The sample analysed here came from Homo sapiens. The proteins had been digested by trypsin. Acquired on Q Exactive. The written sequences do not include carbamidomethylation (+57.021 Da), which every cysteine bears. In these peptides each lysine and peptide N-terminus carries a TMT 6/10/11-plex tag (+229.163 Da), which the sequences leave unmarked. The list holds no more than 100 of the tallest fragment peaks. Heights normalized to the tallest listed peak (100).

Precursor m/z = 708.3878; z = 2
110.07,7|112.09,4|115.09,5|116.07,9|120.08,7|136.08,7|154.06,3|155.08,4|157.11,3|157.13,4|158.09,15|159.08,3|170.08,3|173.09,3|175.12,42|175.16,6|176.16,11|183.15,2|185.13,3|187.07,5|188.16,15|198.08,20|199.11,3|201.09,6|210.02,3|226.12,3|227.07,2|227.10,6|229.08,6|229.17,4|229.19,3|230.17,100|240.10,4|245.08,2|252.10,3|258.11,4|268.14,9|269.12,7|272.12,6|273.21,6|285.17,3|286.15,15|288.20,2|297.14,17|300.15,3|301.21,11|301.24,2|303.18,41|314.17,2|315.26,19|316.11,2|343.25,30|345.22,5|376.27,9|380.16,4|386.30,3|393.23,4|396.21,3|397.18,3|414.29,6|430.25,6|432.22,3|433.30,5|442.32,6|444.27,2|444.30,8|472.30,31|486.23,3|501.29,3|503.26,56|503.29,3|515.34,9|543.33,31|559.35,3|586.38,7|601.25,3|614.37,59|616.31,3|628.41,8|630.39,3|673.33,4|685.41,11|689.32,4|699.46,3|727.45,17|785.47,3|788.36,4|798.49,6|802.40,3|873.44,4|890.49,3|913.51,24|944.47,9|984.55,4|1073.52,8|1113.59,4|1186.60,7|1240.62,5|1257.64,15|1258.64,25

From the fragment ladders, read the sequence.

A precursor at m/z 708.3878 with charge 2+ means a neutral mass of 1414.761 Da.

Start at 19.018 (water plus a proton) and follow the y series from the C-terminus:
y1 175.12: +156.10 = R
y2 303.18: +128.06 = Q
y3 432.22: +129.04 = E
y4 503.26: +71.04 = A
y(n) 689.32: +186.06 = a gap, perhaps W, or A + D, or E + G
y(n) 802.40: +113.08 = L/I
y(n) 873.44: +71.04 = A
y(n) 944.47: +71.03 = A
y(n) 1073.52: +129.05 = E
Delta (MH+ - last y): 342.25 = L/I with the terminal +229.16

In the b series, reading runs from the N-terminus and begins at a proton (1.007):
b1 343.25: +342.24 = L/I with the terminal +229.16
b2 472.30: +129.05 = E
b3 543.33: +71.03 = A
b4 614.37: +71.04 = A
b5 727.45: +113.08 = L/I
b6 798.49: +71.04 = A
b7 913.51: +115.02 = D
b8 984.55: +71.04 = A
b9 1113.59: +129.04 = E
Taking water and the last b ion from MH+ leaves 284.17 = a gap, perhaps Q + R

LEAAIADAEQR matches; calculated mass 1414.762 Da. The masses do not tell L from I, so that choice is not read from the ladders.

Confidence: 99%
Fragment annotation: 112.09 imm R-NH3, 157.11 y1-H2O, 157.13 internal-AI-CO, 158.09 y1-NH3, 159.08 internal-AD-CO, 173.09 internal-EA-CO, 175.12 y1, 185.13 internal-AI, 187.07 internal-AD, 201.09 internal-EA, 230.17 intact tag, 240.10 internal-EQ-H2O, 258.11 internal-EQ, 272.12 internal-EAA, 285.17 y2-H2O, 286.15 y2-NH3, 300.15 internal-IAD, 303.18 y2, 315.26 a1, 316.11 internal-DAE, 343.25 b1, 432.22 y3, 444.30 a2, 472.30 b2, 486.23 y4-NH3, 503.26 y4, 515.34 a3, 543.33 b3, 586.38 a4, 601.25 y5-NH3, 614.37 b4, 689.32 y6, 699.46 a5, 727.45 b5, 798.49 b6, 802.40 y7, 873.44 y8, 913.51 b7, 944.47 y9, 984.55 b8, 1073.52 y10, 1113.59 b9